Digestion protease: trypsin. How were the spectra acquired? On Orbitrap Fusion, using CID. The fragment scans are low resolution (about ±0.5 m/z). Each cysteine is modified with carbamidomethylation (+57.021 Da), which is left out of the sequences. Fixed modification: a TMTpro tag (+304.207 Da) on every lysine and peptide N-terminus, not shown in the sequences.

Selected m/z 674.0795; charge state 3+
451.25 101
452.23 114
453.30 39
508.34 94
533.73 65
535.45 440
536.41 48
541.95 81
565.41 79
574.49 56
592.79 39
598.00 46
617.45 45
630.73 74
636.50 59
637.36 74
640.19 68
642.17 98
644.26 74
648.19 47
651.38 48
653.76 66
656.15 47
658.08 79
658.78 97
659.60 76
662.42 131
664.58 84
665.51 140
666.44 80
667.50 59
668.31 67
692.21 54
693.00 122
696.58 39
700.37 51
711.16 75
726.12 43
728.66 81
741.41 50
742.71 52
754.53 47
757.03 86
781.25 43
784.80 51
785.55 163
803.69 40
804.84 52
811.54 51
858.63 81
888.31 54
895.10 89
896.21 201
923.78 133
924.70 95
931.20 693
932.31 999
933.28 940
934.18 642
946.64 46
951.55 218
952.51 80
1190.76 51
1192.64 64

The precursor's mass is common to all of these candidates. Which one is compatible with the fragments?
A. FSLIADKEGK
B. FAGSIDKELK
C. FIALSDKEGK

Best fit: C

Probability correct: 0.99
Explained peaks: 451.25 y1 | 452.23 b1 | 453.30 b1 M+1 | 508.34 y2 | 535.45 y4^2+ | 565.41 b2 | 592.79 y5^2+ | 637.36 y3 | 728.66 y8^2+ | 757.03 b8^2+ | 951.55 b6 | 952.51 b6 M+1